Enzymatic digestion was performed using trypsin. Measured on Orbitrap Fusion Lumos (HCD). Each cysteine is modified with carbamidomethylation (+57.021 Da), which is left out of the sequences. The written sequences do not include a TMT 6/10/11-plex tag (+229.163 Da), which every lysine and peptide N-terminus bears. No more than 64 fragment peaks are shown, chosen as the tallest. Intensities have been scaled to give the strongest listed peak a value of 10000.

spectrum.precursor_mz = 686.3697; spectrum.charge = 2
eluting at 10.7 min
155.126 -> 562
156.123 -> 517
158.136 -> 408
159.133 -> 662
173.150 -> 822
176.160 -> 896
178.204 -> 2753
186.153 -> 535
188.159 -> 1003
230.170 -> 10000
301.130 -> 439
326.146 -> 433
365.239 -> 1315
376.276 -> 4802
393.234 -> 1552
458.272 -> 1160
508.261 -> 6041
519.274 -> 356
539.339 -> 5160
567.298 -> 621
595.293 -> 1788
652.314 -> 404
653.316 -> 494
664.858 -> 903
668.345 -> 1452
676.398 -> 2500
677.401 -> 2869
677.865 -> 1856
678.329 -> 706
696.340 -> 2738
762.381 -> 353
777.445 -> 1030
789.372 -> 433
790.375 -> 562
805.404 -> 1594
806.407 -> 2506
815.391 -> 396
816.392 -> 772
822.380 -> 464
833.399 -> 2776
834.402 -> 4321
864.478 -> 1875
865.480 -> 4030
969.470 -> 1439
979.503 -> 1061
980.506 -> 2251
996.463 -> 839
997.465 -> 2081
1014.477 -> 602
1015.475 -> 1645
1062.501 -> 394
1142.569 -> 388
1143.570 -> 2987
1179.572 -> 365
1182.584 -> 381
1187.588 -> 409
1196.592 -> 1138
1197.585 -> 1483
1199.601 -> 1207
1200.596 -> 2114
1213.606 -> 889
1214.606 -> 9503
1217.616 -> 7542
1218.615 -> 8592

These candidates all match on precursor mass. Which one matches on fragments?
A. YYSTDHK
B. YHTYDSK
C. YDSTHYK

YDSTHYK, labeled C. Number of matched b and y ions: 4 for A, 4 for B and 12 for C.

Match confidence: 99%
Assigned peaks:
  376.276 y1
  539.339 y2
  676.398 y3
  777.445 y4
  864.478 y5
  979.503 y6
  393.234 b1
  508.261 b2
  595.293 b3
  696.340 b4
  833.399 b5
  996.463 b6
  678.329 b4-H2O
  815.391 b5-H2O
  365.239 a1
  567.298 a3
  668.345 a4
  805.404 a5
  326.146 int. STH
  230.170 intact tag